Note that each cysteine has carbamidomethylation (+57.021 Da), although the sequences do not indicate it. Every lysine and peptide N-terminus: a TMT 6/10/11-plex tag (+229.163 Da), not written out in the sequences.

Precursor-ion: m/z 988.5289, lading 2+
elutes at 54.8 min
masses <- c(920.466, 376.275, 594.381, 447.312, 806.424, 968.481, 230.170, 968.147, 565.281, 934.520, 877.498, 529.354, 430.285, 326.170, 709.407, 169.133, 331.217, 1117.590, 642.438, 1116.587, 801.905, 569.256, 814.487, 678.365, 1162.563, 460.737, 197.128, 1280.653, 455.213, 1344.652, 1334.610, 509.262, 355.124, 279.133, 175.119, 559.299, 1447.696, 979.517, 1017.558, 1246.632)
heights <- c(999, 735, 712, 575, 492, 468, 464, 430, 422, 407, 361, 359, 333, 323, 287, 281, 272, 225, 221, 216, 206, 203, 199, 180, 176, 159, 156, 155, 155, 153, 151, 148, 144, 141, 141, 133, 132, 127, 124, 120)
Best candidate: TVVLGDFNEWNPLSR (fairly confident, 90%)
Modifications: only the fixed ones
Chemical formula: C87[13C]4H139N22[15N]O26
Calculated monoisotopic mass: 1975.0366 Da
Error: +3.4 ppm
Cleavages seen: 6 of 14
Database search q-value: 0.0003
Source protein: Endonuclease (DQK91_07380, A0A6P1ZM34)
Peak identities: 175.119 y1, 230.170 tag ion, 331.217 b1, 430.285 b2, 529.354 b3, 642.438 b4, 814.487 b6, 979.517 p-18(2+), 1162.563 y9, 1334.610 y11, 1447.696 y12

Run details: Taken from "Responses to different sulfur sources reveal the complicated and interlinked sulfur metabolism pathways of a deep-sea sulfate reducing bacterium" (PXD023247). Taxon: Oceanidesulfovibrio marinus. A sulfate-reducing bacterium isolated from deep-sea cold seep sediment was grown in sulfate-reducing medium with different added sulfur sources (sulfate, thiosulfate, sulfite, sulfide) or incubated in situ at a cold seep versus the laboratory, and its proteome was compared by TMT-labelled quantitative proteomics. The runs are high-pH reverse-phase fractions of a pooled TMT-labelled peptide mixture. Conditions of this sample: run type: fraction series; strain: CS1; material: cells. Protease: trypsin. Fragment spectra were generated by HCD and measured on Q Exactive Plus.